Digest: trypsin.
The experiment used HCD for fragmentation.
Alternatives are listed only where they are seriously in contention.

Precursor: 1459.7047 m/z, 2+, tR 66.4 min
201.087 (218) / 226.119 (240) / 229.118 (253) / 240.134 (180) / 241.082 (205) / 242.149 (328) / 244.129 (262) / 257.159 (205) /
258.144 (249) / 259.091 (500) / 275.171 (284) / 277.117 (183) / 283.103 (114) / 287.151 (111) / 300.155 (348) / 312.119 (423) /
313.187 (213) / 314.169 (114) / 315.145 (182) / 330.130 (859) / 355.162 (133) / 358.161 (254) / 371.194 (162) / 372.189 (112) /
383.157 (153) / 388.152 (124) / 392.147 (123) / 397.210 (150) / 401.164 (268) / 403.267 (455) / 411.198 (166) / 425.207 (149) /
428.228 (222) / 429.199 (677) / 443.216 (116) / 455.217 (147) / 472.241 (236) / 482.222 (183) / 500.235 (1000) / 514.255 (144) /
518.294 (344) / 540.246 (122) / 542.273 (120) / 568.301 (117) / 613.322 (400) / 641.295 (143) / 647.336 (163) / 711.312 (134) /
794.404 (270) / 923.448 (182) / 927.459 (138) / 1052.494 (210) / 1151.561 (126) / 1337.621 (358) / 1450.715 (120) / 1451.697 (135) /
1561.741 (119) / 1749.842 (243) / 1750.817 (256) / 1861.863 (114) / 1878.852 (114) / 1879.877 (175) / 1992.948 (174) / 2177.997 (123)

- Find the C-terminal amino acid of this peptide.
  Lysine (K)

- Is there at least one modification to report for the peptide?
  No, none to report.

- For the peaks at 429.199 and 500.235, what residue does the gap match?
  The spacing comes out at 71.036. That corresponds to alanine (A), residue mass 71.037.

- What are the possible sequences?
  - AVEEAIQWLEGNQLGEVEEFEDKQK | 0.98

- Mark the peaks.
  500.24 -> b5, 330.13 -> EEA internal, 429.20 -> b4, 259.09 -> EE internal, 403.27 -> y3, 312.12 -> EEA-H2O internal, 613.32 -> b6, 1337.62 -> y11, 300.16 -> b3, 518.29 -> y4, 242.15 -> IQ internal, 275.17 -> y2, 794.40 -> y6, 244.13 -> DK internal, 1750.82 -> b16-NH3, 358.16 -> VEE internal, 229.12 -> VE internal, 258.14 -> y2-NH3, 1749.84 -> y15, 472.24 -> a5, 428.23 -> IQW internal, 201.09 -> EA internal, 313.19 -> AIQ internal, 1052.49 -> y8, 241.08 -> EE-H2O internal, 257.16 -> y2-H2O, 277.12 -> EF internal, 482.22 -> b5-H2O, 923.45 -> y7, 315.15 -> QW internal, 647.34 -> y5, 927.46 -> b8, 1451.70 -> b13-NH3, 1151.56 -> y9, 392.15 -> FED internal, 1450.72 -> y12, 1561.74 -> y13-NH3, 443.22 -> EEAI internal, 314.17 -> EAI internal, 1878.85 -> y16, 1861.86 -> y16-NH3, 372.19 -> DKQ internal, 287.15 -> QW-CO internal

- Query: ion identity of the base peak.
  The peak at m/z 500.235 is assigned to b5, which represents the first 5 residues (AVEEA), charge 1+.

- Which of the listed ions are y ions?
  y2, y3, y4, y5, y6, y7, y8, y9, y11, y12, y15 and y16.

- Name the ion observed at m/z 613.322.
  The ion b6 accounts for m/z 613.322: the first 6 residues (AVEEAI), charge 1+.

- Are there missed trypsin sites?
  1, namely after K23.